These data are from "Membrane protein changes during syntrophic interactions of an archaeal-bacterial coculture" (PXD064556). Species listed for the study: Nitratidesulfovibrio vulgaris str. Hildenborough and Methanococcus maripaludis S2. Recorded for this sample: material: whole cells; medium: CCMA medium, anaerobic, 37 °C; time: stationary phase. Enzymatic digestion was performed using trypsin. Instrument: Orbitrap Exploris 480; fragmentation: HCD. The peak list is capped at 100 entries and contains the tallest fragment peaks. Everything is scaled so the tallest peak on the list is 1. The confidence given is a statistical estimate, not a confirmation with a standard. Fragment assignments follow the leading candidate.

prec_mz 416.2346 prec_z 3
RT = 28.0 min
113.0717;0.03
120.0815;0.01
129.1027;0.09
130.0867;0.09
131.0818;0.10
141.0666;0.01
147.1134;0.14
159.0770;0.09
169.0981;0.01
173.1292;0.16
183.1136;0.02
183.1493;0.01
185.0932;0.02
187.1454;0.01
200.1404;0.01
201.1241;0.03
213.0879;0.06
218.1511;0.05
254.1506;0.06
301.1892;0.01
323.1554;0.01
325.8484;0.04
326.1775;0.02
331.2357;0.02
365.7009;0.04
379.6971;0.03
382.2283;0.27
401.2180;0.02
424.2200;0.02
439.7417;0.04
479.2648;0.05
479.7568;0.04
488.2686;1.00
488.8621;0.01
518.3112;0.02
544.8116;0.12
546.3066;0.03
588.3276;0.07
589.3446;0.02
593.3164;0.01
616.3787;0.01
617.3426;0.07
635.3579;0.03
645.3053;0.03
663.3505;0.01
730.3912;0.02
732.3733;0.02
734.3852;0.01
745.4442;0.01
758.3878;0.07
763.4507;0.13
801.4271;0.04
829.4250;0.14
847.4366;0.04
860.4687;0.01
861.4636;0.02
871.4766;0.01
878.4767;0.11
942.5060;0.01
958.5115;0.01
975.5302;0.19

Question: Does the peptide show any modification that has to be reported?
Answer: No, nothing to report.

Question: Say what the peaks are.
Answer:
ion	m/z
y1	147.1134
y2	218.1511
y3	331.2357
y5	616.3787
y6	763.4507
y6²⁺	382.2283
y7	878.4767
y7²⁺	439.7417
y8	975.5302
y8²⁺	488.2686
y8³⁺	325.8484
y9²⁺	544.8116
y10²⁺	588.3276
b2	159.0770
y1-H2O	129.1027
y1-NH3	130.0867
y2-H2O	200.1404
y2-NH3	201.1241
y6-H2O	745.4442
y7-H2O	860.4687
y8-NH3	958.5115
y8-H2O²⁺	479.2648
y8-NH3²⁺	479.7568
b2-H2O	141.0666
b3-H2O	254.1506
a2	131.0818
int. PD-CO	185.0932
int. PD	213.0879
int. FREL	546.3066
int. PDFRE	645.3053
int. PDFREL	758.3878
immonium F	120.0815

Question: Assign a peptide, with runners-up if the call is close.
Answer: ASLPDFRELAK
Confidence: 99%
Also possible: none close